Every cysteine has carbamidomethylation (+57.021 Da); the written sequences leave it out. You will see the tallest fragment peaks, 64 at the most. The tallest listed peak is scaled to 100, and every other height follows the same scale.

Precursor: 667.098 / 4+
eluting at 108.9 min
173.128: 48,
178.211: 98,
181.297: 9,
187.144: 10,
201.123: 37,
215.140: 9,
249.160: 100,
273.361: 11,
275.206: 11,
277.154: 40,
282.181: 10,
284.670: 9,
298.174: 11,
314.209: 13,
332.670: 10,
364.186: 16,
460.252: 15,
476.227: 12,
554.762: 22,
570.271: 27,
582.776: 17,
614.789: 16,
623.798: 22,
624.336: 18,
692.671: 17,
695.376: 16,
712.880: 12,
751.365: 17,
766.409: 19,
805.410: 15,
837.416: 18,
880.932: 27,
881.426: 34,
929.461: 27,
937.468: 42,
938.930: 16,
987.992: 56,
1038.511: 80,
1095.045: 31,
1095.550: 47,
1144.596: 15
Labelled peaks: y2 +KK = 275.206 | y5 +YGE = 624.336 | y6 +A = 695.376 | y7 +A = 766.409 | y8 +Y = 929.461 | y14^2+ = 837.416 | y15^2+ +S = 880.932 | y16^2+ +L = 937.468 | y17^2+ +T = 987.992 | y18^2+ +T = 1038.511 | y18^3+ = 692.671 | y19^2+ +L = 1095.045 | b2 +YL = 277.154 | b3 +S = 364.186 | a2 = 249.160 | int(LS-CO) = 173.128 | int(LT-CO) = 187.144 | int(LS) = 201.123 | int(LT) = 215.140 | int(LSL) = 314.209 | y15^2+ isotope = 881.426 | y19^2+ isotope = 1095.550
Top candidate: YLSLLTTLSNRVCSQYAAYGEKK
Confidence: 0.99
Also possible: none in contention
Elemental formula: C118H189N31O37S
Bonds covered: 13 of 22
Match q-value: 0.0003
Protein's organism: Macaca mulatta
Measured neutral mass: 2664.363 Da

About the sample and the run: The specimen is from Macaca mulatta. The sample: material: depleted plasma; health: cortical injury of primary motor cortex; time: 14 days after injury (before second infusion). Digest: trypsin. Data were collected with HCD fragmentation on Orbitrap Fusion Lumos.